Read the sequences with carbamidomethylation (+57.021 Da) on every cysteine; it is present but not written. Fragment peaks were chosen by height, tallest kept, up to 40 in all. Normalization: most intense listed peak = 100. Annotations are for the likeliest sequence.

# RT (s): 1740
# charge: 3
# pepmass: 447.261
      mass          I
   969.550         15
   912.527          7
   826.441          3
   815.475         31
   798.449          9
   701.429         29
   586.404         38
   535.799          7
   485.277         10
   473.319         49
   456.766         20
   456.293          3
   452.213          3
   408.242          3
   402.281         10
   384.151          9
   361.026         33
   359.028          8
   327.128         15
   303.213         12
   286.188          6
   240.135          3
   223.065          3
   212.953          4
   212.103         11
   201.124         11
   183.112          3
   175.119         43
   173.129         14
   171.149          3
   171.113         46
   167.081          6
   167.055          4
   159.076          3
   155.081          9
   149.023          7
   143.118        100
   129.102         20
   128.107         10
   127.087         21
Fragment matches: 175.119 = y1, 303.213 = y2, 402.281 = y3, 473.319 = y4, 586.404 = y5, 701.429 = y6, 815.475 = y7, 408.242 = y7 2+, 912.527 = y8, 456.766 = y8 2+, 969.550 = y9, 485.277 = y9 2+, 535.799 = y10 2+, 171.113 = b2, 286.188 = y2-NH3, 456.293 = y4-NH3, 798.449 = y7-NH3, 143.118 = a2, 127.087 = internal GP-CO, 155.081 = internal GP, 159.076 = internal TG, 173.129 = internal VT-CO, 183.112 = internal VT-H2O, 201.124 = internal VT, 212.103 = internal PN, 327.128 = internal PND, 384.151 = internal GPND
ID: AVVTGPNDIAVKR
P(correct): 99%
Not ruled out: none found
PTMs: none | Intensity explained: 83% | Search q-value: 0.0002 | From protein: Alpha-2-macroglobulin (HYPDE_22753, N0B203)

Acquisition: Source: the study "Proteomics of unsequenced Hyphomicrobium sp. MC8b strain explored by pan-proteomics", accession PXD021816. The sample was taken from Hyphomicrobium sp. MC8b. Sample details: strain: MC8b; material: cells; medium: mineral minimal medium; time: exponential phase; genome: PRJEB40967. The digest was prepared with trypsin. Data acquired on Q Exactive HF.